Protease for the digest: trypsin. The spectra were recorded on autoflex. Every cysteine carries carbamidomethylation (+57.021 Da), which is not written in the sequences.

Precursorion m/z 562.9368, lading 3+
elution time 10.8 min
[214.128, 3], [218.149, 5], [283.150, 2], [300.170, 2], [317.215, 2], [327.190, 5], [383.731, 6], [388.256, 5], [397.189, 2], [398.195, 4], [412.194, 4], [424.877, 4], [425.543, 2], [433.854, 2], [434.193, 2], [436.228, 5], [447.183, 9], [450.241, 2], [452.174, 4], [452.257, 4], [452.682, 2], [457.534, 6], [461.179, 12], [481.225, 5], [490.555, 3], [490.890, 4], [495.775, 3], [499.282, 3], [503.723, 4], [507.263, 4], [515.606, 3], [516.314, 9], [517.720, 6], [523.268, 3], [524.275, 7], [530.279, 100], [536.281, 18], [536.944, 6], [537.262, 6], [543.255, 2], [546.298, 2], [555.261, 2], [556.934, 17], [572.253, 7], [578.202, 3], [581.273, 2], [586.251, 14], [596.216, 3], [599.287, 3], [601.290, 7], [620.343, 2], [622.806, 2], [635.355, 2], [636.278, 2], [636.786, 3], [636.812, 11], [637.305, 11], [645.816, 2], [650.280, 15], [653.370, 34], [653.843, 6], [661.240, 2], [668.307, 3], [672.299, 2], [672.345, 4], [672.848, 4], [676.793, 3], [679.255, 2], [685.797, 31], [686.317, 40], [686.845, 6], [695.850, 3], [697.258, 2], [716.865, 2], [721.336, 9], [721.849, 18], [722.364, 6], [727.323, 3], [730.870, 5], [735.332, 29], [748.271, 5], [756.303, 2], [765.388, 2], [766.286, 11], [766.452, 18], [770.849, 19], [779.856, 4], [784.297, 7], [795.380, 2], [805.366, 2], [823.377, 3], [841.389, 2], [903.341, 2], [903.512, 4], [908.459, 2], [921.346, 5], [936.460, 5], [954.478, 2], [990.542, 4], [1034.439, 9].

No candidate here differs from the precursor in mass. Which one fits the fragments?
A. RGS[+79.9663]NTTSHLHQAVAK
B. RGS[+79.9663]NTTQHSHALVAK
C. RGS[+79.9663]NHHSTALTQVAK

RGS[+79.9663]NTTSHLHQAVAK, listed as A.

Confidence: 0.99
What each peak is:
ion	m/z
y2	218.15
y3	317.22
y4	388.26
y5	516.31
y6	653.37
y6 2+	327.19
y7	766.45
y7 2+	383.73
y8	903.51
y8 2+	452.26
y9	990.54
y9 2+	495.78
y10 2+	546.30
y12 2+	653.84
y12 3+	436.23
b2	214.13
b5	596.22
b6	697.26
b7	784.30
b8	921.35
b8 2+	461.18
b9	1034.44
b9 2+	517.72
b10 2+	586.25
b11 2+	650.28
b12 2+	685.80
b13 2+	735.33
b14 2+	770.85
y5-NH3	499.28
y14-H3PO4 2+	716.87
b3-H3PO4	283.15
b4-H3PO4	397.19
b5-H2O	578.20
b6-H3PO4	599.29
b6-H2O	679.26
b7-H3PO4	686.32
b7-H2O	766.29
b8-H3PO4	823.38
b8-H2O	903.34
b8-H3PO4 2+	412.19
b8-H2O 2+	452.17
b9-H3PO4	936.46
b10-H3PO4 2+	537.26
b11-H3PO4 2+	601.29
b12-H3PO4 2+	636.81
b12-H2O 2+	676.79
a7	756.30
parent-H3PO4 3+	530.28
parent-H2O 3+	556.93
internal LHQA	450.24